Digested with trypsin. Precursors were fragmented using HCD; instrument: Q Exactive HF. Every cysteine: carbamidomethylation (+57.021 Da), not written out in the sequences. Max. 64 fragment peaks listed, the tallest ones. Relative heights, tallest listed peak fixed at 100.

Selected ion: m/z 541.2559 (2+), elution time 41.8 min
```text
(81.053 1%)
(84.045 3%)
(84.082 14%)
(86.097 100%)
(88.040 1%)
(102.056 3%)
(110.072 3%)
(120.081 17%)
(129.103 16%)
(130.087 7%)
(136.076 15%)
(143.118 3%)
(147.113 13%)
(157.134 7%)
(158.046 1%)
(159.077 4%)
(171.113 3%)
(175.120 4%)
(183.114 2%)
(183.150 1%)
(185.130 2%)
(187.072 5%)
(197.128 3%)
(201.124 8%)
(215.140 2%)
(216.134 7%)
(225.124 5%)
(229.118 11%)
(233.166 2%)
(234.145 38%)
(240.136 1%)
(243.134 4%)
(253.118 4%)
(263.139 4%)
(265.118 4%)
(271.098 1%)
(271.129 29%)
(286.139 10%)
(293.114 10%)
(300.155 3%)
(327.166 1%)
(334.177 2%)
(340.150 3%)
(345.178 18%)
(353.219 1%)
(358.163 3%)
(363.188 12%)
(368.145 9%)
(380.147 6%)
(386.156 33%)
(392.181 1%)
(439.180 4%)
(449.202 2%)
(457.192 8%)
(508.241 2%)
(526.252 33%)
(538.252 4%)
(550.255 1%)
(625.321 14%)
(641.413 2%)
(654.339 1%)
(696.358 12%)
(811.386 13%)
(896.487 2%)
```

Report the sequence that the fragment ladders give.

Neutral mass 1080.497 Da (precursor m/z 541.2559, 2+).

y ions in order from the C-terminus, measured from water plus a proton (19.018):
y1 147.113: +128.095 = K
y2 234.145: +87.032 = S
y3 363.188: +129.043 = E
y4 526.252: +163.064 = Y
y5 625.321: +99.069 = V
y6 696.358: +71.037 = A
y7 811.386: +115.028 = D
The whole peptide (MH+) lies 270.12 above the last y ion, matching an unread stretch

Series: b; read from: N-terminus; start: a proton (1.007):
b1 158.046: +157.039 = E with the terminal +27.99
b2 271.129: +113.083 = L/I
b3 386.156: +115.027 = D
b4 457.192: +71.036 = A

Match = [Formyl]-ELDAVYESK, mass (calc.) = 1080.498 Da. The masses do not tell L from I, so that choice is not read from the ladders.

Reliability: 85%
Peak identities: E-18 immonium 84.05, K-17 immonium 84.08, L/I immonium 86.10, D immonium 88.04, E immonium 102.06, y1-18 129.10, y1-17 130.09, Y immonium 136.08, internal-AV-28 143.12, y1 147.11, b1 158.05, internal-DA-28 159.08, internal-AV 171.11, internal-DA 187.07, internal-LD-28 201.12, y2-18 216.13, internal-LD 229.12, y2 234.15, a2 243.13, b2-18 253.12, internal-VY 263.14, internal-YE-28 265.12, b2 271.13, internal-DAV 286.14, internal-YE 293.11, internal-LDA 300.16, internal-AVY 334.18, y3-18 345.18, a3 358.16, y3 363.19, b3-18 368.15, internal-YES 380.15, b3 386.16, internal-VYE 392.18, b4-18 439.18, internal-DAVY 449.20, b4 457.19, y4-18 508.24, y4 526.25, b5-18 538.25, y5 625.32, y6 696.36, y7 811.39